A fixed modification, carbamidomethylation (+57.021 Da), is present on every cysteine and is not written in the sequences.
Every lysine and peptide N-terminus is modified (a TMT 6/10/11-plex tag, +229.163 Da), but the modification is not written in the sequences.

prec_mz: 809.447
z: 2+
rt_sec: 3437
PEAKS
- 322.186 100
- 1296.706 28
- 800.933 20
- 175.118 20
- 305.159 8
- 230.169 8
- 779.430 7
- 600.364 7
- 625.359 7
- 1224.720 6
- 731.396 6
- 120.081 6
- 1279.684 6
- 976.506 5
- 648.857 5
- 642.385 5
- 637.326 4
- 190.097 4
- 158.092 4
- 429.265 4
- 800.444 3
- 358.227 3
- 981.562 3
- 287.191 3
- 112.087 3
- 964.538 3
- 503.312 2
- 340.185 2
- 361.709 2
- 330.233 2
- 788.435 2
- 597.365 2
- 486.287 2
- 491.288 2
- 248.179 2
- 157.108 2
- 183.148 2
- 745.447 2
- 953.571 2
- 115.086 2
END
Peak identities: y(1) = 175.12; y(2) = 322.19; y(5) = 637.33; y(8) = 976.51; b(1) = 287.19; b(2) = 358.23; b(3) = 429.27; b(4) = 486.29; b(5) = 642.39; b(8) = 981.56; b(8)(2+) = 491.29; b(11) = 1296.71; b(11)(2+) = 648.86; y(1)-H2O = 157.11; y(1)-NH3 = 158.09; y(2)-NH3 = 305.16; b(5)-NH3 = 625.36; b(6)-NH3(2+) = 361.71; b(8)-NH3 = 964.54; b(11)-NH3 = 1279.68; a(2) = 330.23; a(8) = 953.57; precursor-H2O(2+) = 800.44; precursor-NH3(2+) = 800.93; PLE internal = 340.19; imm R-NH3 = 112.09; imm F = 120.08; whole tag = 230.17
Match: GAAGRPLELSDFR
Confidence in the match: 0.99
Also possible: none
Chemical formula: C68[13C]4H117N20[15N]O21; Calculated mass: 1616.8837 Da; Bond coverage: 8 of 12; Species: Mus musculus

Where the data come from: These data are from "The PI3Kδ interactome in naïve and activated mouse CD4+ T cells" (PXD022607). The sample under study is from Mus musculus. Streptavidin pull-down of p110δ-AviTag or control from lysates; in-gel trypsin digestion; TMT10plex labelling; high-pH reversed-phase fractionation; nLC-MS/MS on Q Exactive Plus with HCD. Experimental condition: material: CD4+ T cell blasts; extract: streptavidin affinity purification; mixed: p110δ-AviTag vs control pull-down, unstimulated vs TCR-stimulated. Digestion protease: trypsin. The fragmentation method was HCD, and the measurements were made on Q Exactive Plus.